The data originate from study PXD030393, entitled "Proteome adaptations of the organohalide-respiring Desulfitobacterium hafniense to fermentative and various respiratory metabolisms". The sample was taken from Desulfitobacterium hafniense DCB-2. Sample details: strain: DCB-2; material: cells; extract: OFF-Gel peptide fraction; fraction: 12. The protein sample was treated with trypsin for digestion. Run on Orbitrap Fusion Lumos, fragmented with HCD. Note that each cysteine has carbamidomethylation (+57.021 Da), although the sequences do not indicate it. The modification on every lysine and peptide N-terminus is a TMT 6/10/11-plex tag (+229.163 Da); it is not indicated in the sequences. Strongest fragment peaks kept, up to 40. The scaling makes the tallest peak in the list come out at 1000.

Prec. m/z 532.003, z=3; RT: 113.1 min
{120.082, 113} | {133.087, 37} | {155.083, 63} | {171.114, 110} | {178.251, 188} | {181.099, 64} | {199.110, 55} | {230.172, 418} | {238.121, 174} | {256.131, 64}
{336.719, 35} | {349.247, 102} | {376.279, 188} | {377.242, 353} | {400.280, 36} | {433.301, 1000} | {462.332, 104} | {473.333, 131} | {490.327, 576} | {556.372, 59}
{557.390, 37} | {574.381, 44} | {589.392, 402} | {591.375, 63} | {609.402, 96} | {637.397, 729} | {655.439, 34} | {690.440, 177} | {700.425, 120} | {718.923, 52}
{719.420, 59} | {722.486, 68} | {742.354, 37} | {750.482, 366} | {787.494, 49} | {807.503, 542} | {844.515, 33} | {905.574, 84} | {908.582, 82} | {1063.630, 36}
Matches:
1. FIFLGPTGVGK: 80%
2. FLFLGPTGVGK: 20%
Neutral mass: 1592.987 Da
Fragment matches (first sequence): 120.082 (immonium F) | 155.083 (int GP) | 171.114 (int LG) | 181.099 (int PT-H2O) | 199.110 (int PT) | 230.172 (intact tag) | 238.121 (int GPT-H2O) | 256.131 (int GPT) | 336.719 (y5-H2O(2+)) | 349.247 (a1) | 376.279 (y1) | 377.242 (b1) | 433.301 (y2) | 462.332 (a2) | 490.327 (b2) | 589.392 (y4) | 609.402 (a3) | 637.397 (b3) | 690.440 (y5) | 722.486 (a4) | 750.482 (b4) | 787.494 (y6) | 807.503 (b5) | 844.515 (y7)